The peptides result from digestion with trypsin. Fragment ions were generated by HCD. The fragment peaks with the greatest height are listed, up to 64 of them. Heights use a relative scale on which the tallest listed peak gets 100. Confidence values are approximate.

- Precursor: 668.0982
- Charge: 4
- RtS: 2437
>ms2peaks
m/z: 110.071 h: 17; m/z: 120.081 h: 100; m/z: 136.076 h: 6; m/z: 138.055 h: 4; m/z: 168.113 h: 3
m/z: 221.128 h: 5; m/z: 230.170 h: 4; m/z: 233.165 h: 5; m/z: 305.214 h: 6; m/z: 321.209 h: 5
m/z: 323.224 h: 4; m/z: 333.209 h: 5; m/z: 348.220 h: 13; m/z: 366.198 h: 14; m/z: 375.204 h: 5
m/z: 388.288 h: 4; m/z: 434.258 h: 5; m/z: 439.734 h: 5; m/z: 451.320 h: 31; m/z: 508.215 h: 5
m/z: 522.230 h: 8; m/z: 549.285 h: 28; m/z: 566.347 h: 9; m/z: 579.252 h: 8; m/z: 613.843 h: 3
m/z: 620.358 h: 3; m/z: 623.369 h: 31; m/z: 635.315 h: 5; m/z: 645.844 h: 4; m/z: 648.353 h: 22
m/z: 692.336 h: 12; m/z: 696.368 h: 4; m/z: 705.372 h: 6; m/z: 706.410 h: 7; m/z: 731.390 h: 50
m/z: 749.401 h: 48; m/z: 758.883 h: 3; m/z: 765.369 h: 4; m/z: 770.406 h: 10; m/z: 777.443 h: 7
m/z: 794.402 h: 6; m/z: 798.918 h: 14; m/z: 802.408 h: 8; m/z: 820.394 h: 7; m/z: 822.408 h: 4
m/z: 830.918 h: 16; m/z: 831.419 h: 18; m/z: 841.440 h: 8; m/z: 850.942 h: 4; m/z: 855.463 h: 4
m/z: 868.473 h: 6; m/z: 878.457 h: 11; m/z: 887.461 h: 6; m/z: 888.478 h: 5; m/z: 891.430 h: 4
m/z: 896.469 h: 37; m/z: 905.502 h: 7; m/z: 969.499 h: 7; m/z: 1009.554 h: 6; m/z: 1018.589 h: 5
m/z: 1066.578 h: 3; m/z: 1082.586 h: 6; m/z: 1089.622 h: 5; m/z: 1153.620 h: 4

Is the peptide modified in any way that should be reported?
Yep: a TMTpro tag on the N-terminus, oxidation on M16 and a TMTpro tag on K19.

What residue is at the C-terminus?
K, that is, lysine.

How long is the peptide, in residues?
A total of 19 residues.

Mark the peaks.
imm H (110.07) | imm F (120.08) | whole tag (305.21) | b1 (434.26) | y1 (451.32) | internal PDTHA (522.23) | b2 (549.29) | y2 (566.35) | y9-CH4SO++ (613.84) | a3 (620.36) | y3 (623.37) | internal PDTHAI (635.32) | y9++ (645.84) | b3 (648.35) | y10++ (696.37) | y4-CH4SO (706.41) | b4-H2O (731.39) | b4 (749.40) | b11++ (758.88) | y4 (770.41) | y5-CH4SO (777.44) | b12++ (794.40) | y13-CH4SO++ (798.92) | y12++ (802.41) | y13-NH3++ (822.41) | y13++ (830.92) | y13++ isotope (831.42) | y5 (841.44) | b13++ (850.94) | y14-CH4SO++ (855.46) | a5 (868.47) | b5-H2O (878.46) | y14++ (887.46) | b5 (896.47) | y6-CH4SO (905.50) | y6 (969.50) | b6 (1009.55) | y7-CH4SO (1018.59) | b7 (1066.58) | y7 (1082.59) | y8-CH4SO (1089.62) | y8 (1153.62)

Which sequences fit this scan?
[TMTpro]-EDVTFIGPDTHAIQAM[Oxidation]GDK[TMTpro]
Assignment confidence: firm, 99%
Alternative assignments: nothing close